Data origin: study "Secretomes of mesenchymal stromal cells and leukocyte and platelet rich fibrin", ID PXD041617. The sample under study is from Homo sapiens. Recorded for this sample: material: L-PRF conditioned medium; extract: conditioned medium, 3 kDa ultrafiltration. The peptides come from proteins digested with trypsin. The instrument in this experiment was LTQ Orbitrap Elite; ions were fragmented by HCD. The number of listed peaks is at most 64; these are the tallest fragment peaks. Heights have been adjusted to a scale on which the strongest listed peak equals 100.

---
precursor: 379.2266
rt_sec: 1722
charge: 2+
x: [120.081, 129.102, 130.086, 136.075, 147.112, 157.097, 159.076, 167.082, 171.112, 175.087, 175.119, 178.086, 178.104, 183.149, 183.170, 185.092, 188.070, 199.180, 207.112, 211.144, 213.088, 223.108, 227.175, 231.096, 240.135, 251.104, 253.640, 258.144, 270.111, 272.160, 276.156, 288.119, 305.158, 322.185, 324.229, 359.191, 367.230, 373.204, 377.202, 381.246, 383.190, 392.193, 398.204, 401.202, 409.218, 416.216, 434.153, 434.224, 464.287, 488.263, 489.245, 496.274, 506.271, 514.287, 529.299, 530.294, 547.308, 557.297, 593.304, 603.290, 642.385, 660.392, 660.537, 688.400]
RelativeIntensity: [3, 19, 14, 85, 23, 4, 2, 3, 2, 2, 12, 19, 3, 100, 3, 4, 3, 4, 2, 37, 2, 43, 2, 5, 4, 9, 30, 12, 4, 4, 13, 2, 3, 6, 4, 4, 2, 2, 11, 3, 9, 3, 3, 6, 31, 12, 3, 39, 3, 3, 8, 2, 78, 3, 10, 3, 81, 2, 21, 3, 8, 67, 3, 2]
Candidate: PLLGTEK 0.99
Chemical formula: C34H60N8O11
Monoisotopic mass: 756.4382 Da
Error: +0.6 ppm
Matched intensity: 55%
Bond coverage: 6 of 6
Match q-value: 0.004
Protein: Prosaposin (PSAP, P07602)
Position in protein: 488-494
Precursor neutral mass: 756.439 Da
Peak assignments: y1-18 = 129.102 | y1-17 = 130.086 | y1 = 147.112 | internal GT = 159.076 | internal LG = 171.112 | a2 = 183.149 | internal LL-28 = 199.180 | b2 = 211.144 | internal TE-18 = 213.088 | internal LL = 227.175 | internal TE = 231.096 | y2-18 = 258.144 | internal GTE-18 = 270.111 | internal LGT = 272.160 | y2 = 276.156 | internal GTE = 288.119 | y6-17^2 = 322.185 | b3 = 324.229 | y3-18 = 359.191 | y3 = 377.202 | b4 = 381.246 | internal LGTE = 401.202 | y4-18 = 416.216 | y4 = 434.224 | b5-18 = 464.287 | y5-18 = 529.299 | y5 = 547.308 | y6-18 = 642.385 | y6 = 660.392